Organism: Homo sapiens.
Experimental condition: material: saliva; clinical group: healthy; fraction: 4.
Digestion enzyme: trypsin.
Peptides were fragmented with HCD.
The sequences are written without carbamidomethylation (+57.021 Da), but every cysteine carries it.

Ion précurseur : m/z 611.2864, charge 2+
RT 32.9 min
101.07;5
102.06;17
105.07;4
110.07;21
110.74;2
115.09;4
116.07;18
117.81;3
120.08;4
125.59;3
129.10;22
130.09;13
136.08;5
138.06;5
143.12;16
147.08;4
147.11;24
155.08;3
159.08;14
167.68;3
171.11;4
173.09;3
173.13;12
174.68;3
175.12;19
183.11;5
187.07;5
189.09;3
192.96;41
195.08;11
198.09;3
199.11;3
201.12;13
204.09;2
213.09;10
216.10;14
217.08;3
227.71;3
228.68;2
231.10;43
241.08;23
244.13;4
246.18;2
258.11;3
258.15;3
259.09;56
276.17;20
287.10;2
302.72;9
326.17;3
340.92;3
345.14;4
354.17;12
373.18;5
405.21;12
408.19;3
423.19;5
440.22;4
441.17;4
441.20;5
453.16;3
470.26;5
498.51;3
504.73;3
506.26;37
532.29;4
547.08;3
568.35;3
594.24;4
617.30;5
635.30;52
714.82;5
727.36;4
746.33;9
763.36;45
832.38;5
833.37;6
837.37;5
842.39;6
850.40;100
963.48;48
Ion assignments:
175.12: y1
276.17: y2
405.21: y3
506.26: y4
635.30: y5
763.36: y6
850.40: y7
963.48: y8
259.09: b2
617.30: y5-H2O
746.33: y6-NH3
373.18: y6-H2O++
832.38: y7-H2O
833.37: y7-NH3
241.08: b2-H2O
354.17: b3-H2O
441.20: b4-H2O
102.06: a1
231.10: a2
173.13: internal-LS-CO
183.11: internal-LS-H2O
198.09: internal-SQ-H2O
201.12: internal-LS
216.10: internal-SQ
258.11: internal-QE
345.14: internal-SQE
101.07: immonium Q
Candidate: EELSQETQ(deam)TR
Assignment confidence: 0.99
Calculated mass: 1220.5521 Da
Mass error: +5.0 ppm
Cleavages seen: 8 of 9
Protein match: Envoplakin (EVPL, Q92817)
Location: 1669-1678
Protein's organism: Homo sapiens
Neutral mass: 1220.558 Da